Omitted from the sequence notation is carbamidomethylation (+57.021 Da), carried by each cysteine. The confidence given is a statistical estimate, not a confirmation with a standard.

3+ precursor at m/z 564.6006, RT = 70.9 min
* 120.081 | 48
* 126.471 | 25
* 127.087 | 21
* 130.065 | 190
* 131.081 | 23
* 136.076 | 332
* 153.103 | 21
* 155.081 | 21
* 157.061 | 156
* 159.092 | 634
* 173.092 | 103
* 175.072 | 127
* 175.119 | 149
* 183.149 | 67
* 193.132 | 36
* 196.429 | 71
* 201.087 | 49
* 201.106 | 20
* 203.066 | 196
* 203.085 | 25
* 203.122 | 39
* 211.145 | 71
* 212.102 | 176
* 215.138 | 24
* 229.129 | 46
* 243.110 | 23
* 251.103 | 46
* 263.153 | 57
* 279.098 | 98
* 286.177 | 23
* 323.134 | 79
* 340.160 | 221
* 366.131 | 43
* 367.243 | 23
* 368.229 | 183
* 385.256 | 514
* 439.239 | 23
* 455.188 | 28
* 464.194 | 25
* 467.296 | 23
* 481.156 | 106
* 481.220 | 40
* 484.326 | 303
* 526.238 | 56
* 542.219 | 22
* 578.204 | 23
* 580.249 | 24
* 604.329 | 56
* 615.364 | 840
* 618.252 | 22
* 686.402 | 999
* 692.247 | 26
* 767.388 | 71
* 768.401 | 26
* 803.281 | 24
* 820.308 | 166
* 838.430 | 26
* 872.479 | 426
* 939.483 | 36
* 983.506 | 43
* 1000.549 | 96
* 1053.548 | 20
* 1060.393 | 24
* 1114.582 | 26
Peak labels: imm(Y) at 136.076 | imm(W) at 159.092 | a2 at 175.072 | y1 at 175.119 | internal-PL-CO at 183.149 | y3++ at 193.132 | b2 at 203.066 | internal-AM at 203.085 | internal-PL at 211.145 | internal-PN at 212.102 | internal-NQ at 243.110 | internal-DY-CO at 251.103 | internal-DY at 279.098 | internal-PNQ at 340.160 | b3 at 366.131 | y3-H2O at 367.243 | y3-NH3 at 368.229 | y3 at 385.256 | internal-DPNQ at 455.188 | y4-NH3 at 467.296 | b4 at 481.156 | y4 at 484.326 | internal-PNQW at 526.238 | b5 at 578.204 | y5 at 615.364 | y6 at 686.402 | b6 at 692.247 | b7-NH3 at 803.281 | b7 at 820.308 | y7 at 872.479 | y8-NH3 at 983.506 | y8 at 1000.549 | b9-NH3 at 1060.393 | y9 at 1114.582
Peptide call: SDYDPNQWAMVPLR
Certainty: very high, 99%
Competing matches: none in contention
Calculated mass: 1690.7773 Da; Precursor mass error: +1.6 ppm; Share of listed intensity explained: 81%; Backbone bonds with an ion: 11 of 13; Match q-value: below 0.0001; From protein: UBA domain-containing protein (SMACR_07551, A0A8S8ZZB0); Species: Sordaria macrospora
Probably co-isolated: AEPMPLITAYSEIQK [z=3] - b2 at 201.087 | y5 at 604.329 | y6 at 767.388 | y7 at 838.430 | y8 at 939.483

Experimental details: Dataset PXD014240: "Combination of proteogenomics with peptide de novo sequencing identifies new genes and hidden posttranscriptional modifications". The sample was taken from Sordaria macrospora. Sample conditions: strain: R19027 (wild type); genotype: wild type; genome: PRJNA391581; material: mycelium; time: 7 days; medium: BMM liquid medium; method: trypsin digestion, pH 8. Proteins were cut into peptides with trypsin.